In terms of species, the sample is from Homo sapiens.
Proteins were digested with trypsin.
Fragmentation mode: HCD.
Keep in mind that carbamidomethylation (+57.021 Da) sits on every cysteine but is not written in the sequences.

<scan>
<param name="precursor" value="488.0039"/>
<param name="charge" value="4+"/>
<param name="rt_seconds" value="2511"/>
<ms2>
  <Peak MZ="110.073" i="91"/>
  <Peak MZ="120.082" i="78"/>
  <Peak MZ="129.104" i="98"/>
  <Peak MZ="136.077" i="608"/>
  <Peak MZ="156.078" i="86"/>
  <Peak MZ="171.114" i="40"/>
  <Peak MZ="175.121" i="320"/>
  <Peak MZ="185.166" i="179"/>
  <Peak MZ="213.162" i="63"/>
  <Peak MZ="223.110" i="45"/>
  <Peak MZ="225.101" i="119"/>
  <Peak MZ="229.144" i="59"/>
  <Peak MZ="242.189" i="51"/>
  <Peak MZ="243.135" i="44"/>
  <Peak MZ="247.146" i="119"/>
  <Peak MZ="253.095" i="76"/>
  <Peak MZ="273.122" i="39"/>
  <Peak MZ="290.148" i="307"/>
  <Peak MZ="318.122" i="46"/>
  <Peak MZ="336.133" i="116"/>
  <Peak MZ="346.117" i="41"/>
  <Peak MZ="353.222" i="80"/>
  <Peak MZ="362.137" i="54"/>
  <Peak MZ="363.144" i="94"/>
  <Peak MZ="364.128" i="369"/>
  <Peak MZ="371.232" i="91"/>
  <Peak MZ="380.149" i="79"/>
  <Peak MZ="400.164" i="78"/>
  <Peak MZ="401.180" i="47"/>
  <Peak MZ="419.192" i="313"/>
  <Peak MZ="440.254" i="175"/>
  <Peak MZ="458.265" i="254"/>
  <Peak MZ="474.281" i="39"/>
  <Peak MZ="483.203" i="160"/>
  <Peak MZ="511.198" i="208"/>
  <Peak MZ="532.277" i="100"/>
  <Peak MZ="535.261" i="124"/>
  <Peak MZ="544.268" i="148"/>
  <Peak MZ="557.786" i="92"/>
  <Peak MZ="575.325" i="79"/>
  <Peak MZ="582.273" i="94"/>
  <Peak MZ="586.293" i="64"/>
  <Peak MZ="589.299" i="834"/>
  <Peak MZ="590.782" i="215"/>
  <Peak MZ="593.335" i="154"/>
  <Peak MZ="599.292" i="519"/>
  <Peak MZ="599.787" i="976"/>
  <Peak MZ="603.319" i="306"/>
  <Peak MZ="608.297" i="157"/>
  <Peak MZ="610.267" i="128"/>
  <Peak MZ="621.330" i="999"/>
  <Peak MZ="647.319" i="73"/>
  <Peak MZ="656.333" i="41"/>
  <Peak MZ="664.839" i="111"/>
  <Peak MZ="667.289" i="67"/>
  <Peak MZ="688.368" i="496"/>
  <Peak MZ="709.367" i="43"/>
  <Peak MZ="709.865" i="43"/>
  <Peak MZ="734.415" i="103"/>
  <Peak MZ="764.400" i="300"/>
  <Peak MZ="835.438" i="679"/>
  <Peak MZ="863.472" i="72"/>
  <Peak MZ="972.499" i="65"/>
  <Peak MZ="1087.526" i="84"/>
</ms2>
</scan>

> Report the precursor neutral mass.
Applying (m/z − 1.00728) × 4 yields 1947.986 Da.

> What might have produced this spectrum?
KLESYLQN(deam)HFVGLEDR (near certain)

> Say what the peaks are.
110.073 imm. H | 120.082 imm. F | 136.077 imm. Y | 171.114 int GL | 175.121 y1 | 225.101 int N(deam)H-CO | 242.189 b2 | 243.135 int LE | 247.146 int FV | 253.095 int N(deam)H | 273.122 y2-NH3 | 290.148 y2 | 353.222 b3-H2O | 362.137 int ESY-H2O | 371.232 b3 | 380.149 int ESY | 400.164 int N(deam)HF | 401.180 y3-H2O | 419.192 y3 | 440.254 b4-H2O | 458.265 b4 | 532.277 y4 | 535.261 y9-H2O(2+) | 544.268 y9(2+) | 557.786 b9(2+) | 589.299 y5 | 593.335 a5 | 599.292 y10-H2O(2+) | 599.787 y10-NH3(2+) | 603.319 b5-H2O | 608.297 y10(2+) | 621.330 b5 | 656.333 y11-NH3(2+) | 664.839 y11(2+) | 688.368 y6 | 709.367 b12(2+) | 709.865 b12(2+) M+1 | 734.415 b6 | 835.438 y7 | 972.499 y8 | 1087.526 y9

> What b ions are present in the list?
b2, b3, b4, b5, b6, b9 and b12.